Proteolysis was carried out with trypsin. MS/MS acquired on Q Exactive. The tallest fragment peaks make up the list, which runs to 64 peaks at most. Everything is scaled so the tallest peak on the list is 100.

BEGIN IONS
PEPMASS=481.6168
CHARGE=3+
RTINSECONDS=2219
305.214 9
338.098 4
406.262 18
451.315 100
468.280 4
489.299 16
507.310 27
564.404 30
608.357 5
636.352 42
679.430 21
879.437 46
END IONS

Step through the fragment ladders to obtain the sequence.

Precursor: m/z 481.6168; charge: 3+; neutral mass: 1441.829 Da.

y-ion ladder, read starting at the C-terminus, from H2O plus a proton (19.018):
y1 451.315: +432.297 = K(+304.21)
y2 564.404: +113.089 = L/I
y3 679.430: +115.026 = D
From the final y ion to the whole peptide (MH+): 763.41 = an unread stretch

The b series goes from the N-terminus, and its starting value is a proton (1.007):
b1 406.262: +405.255 = T with the terminal +304.21
b2 507.310: +101.048 = T
b3 636.352: +129.042 = E
b5 879.437: +243.085 = a gap, perhaps D + Q, or E + N, or G + W
MH+ less water exceeds the last b ion by 545.39, corresponding to a gap, perhaps K(+304.21) + L/I

Across the two ladders, b 636.352 to the complement of y 679.430: 128.06 = Q

The peptide matched here is [+304.2071]-TTEQDLK[+304.2071]; its mass is calculated as 1441.827 Da. The mass differences alone cannot distinguish L from I.

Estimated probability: 0.99
Fragment annotation: whole tag (305.214) | b1 (406.262) | y1 (451.315) | b2-H2O (489.299) | b2 (507.310) | y2 (564.404) | a3 (608.357) | b3 (636.352) | y3 (679.430) | b5 (879.437)